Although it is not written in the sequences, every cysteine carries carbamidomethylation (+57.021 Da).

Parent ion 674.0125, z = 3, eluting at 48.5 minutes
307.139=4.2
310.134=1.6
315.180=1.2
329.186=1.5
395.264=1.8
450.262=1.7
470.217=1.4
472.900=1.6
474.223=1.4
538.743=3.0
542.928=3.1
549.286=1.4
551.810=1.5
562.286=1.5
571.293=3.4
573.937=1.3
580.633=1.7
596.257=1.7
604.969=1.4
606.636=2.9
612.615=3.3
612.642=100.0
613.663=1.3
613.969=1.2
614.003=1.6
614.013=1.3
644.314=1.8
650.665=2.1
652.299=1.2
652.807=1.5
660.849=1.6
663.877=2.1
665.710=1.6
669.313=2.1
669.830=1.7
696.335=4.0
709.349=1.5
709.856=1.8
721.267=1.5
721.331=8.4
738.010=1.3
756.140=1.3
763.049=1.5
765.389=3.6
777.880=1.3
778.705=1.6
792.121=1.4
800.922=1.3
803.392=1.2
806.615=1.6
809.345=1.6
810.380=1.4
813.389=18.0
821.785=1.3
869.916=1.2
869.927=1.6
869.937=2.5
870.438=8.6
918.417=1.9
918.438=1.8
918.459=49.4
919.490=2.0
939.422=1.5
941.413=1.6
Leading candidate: AIPIALHLDHGADFEICK
Estimated probability: 99%
Other candidates: nothing close
Elemental formula: C91H142N24O26S; Theoretical neutral mass: 2019.0248 Da; Precursor mass error: -4.5 ppm; Intensity explained: 69%; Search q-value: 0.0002
Explained peaks:
y16^3+	612.642
y16^2+	918.459
y14^2+	813.389
y12^2+	721.331
y2	307.139
y5	696.335
y9^2+	538.743
y15^2+	869.937
b4	395.264
y10^2+	596.257
y11^2+	652.807
y8	939.422
y8^2+	470.217
b15^2+	800.922
y13^2+	777.880

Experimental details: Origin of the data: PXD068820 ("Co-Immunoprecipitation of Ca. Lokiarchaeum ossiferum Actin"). This one is from Candidatus Lokiarchaeum ossiferum. The study asks which proteins interact with the archaeal actin homologue (Lokiactin) in the Asgard archaeon Candidatus Lokiarchaeum ossiferum, as part of work on actin-dependent protrusion dynamics and crawling motility. Formaldehyde-crosslinked enrichment cultures were lysed, and Lokiactin complexes were immunoprecipitated with an anti-Lokiactin antibody, with IgG beads as the negative control, in replicate pull-downs. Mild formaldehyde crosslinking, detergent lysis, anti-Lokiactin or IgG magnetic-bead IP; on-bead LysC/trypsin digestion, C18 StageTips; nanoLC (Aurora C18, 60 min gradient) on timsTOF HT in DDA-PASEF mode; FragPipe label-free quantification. The sample: material: formaldehyde-crosslinked cell lysate; treatment: anti-Lokiactin antibody pull-down; extract: immunoprecipitation, on-bead digest. Digestion enzyme: trypsin. Spectrometer: timsTOF HT.